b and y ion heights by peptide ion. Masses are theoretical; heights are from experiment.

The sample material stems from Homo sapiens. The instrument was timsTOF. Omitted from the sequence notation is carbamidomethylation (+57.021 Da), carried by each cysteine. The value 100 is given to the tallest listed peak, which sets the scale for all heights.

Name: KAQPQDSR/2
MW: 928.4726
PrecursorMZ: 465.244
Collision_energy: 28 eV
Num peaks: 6
377.178 34 y3+
602.289 50 y5+
668.336 91 b6+
730.348 24 y6+
755.368 32 b7+
801.385 100 y7+

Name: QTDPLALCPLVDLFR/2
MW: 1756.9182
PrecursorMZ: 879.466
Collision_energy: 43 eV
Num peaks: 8
435.271 28 y3+
555.277 100 b5+
626.314 43 b6+
739.398 15 b7+
899.429 41 b8+
1019.534 30 y8+
1203.655 32 y10+
1528.819 6 y13+

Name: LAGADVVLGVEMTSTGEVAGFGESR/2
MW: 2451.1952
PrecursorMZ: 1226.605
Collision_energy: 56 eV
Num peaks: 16
428.214 35 b5+
448.215 81 y4+
527.282 58 b6+
626.351 66 b7+
723.342 47 y7+
739.435 12 b8+
796.456 68 b9+
822.410 44 y8+
895.525 48 b10+
951.453 80 y9+
1008.474 60 y10+
1109.522 44 y11+
1196.554 48 y12+
1256.656 13 b13+
1557.685 58 y15+
1656.753 100 y16+

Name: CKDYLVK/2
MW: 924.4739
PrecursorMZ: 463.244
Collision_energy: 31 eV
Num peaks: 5
404.160 32 b3+
567.223 41 b4+
637.356 30 y5+
680.307 100 b5+
765.451 29 y6+

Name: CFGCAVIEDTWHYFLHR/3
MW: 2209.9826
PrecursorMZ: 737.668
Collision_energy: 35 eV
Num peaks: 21
312.178 26 y2+
365.128 28 b3+
436.730 100 y6++
525.158 32 b4+
529.770 43 y7++
572.330 5 y4+
580.293 41 y8++
596.196 58 b5+
695.264 52 b6+
702.328 56 y10++
735.394 46 y5+
758.870 33 y11++
808.348 22 b7+
808.404 49 y12++
843.923 30 y13++
872.453 34 y6+
923.938 28 y14++
937.391 35 b8+
950.413 52 b15++
952.449 53 y15++
1025.983 18 y16++

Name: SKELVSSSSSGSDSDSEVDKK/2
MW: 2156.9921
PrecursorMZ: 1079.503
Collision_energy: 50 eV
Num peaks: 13
275.208 78 y2+
458.261 55 b4+
489.303 66 y4+
618.346 73 y5+
705.378 60 y6+
731.393 61 b7+
905.457 100 b9+
907.437 28 y8+
992.490 43 b10+
1109.496 31 y10+
1136.543 39 b12+
1253.549 45 y12+
1514.645 81 y15+

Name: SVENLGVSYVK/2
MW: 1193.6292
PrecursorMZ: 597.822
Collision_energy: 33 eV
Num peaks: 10
246.181 38 y2+
430.193 68 b4+
496.277 71 y4+
543.277 42 b5+
595.345 46 y5+
600.299 19 b6+
652.366 74 y6+
765.451 65 y7+
879.493 61 y8+
1008.536 100 y9+

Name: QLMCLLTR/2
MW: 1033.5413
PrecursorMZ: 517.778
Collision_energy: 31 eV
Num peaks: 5
389.251 24 y3+
502.335 44 y4+
662.365 46 y5+
793.406 100 y6+
906.490 38 y7+

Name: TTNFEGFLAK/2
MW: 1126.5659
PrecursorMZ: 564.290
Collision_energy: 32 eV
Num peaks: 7
317.146 45 b3+
535.324 53 y5+
664.366 24 y6+
797.346 51 b7+
811.435 49 y7+
925.478 100 y8+
981.468 31 b9+

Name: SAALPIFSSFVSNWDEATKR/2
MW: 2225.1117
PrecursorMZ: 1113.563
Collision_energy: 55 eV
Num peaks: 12
230.114 82 b3+
343.198 49 b4+
440.250 79 b5+
475.299 93 y4+
553.334 41 b6+
604.341 55 y5+
700.403 93 b7+
905.448 100 y7+
1120.604 60 b11+
1352.659 44 y11+
1439.691 32 y12+
1526.723 39 y13+

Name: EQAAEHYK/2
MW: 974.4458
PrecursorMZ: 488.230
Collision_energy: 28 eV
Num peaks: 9
258.108 57 b2+
310.176 36 y2+
447.235 71 y3+
576.278 69 y4+
647.315 52 y5+
666.284 25 b6+
718.352 100 y6+
829.348 17 b7+
846.410 32 y7+

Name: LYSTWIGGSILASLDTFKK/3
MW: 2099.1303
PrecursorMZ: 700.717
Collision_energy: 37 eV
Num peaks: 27
275.208 32 y2+
277.155 36 b2+
364.187 37 b3+
419.737 6 y7++
422.276 28 y3+
511.798 19 y9++
523.324 23 y4+
568.340 46 y10++
638.351 26 y5+
651.314 45 b5+
668.877 37 y13++
725.419 34 y14++
751.435 67 y6+
764.398 28 b6+
818.459 27 y15++
821.419 43 b7+
838.467 57 y7+
868.983 39 y16++
909.504 100 y8+
912.499 47 y17++
965.473 20 b9+
994.030 32 y18++
1022.588 62 y9+
1222.704 11 y11+
1279.726 4 y12+
1336.747 21 y13+
1449.831 30 y14+

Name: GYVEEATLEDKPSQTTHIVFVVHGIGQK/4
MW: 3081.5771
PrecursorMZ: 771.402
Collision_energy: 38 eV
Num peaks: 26
221.092 39 b2+
275.171 42 y2+
320.160 63 b3+
332.193 34 y3+
419.251 100 y8++
502.298 37 y5+
578.246 46 b5+
618.293 34 b11++
639.357 97 y6+
667.391 75 y12++
738.426 47 y7+
750.330 45 b7+
774.365 36 b14++
837.494 41 y8+
863.415 67 b8+
924.510 55 y17++
984.562 35 y9+
988.557 6 y18++
1000.484 23 b18++
1046.071 55 y19++
1050.018 49 b19++
1083.631 30 y10+
1110.592 16 y20++
1196.715 6 y11+
1217.658 49 y22++
1333.774 55 y12+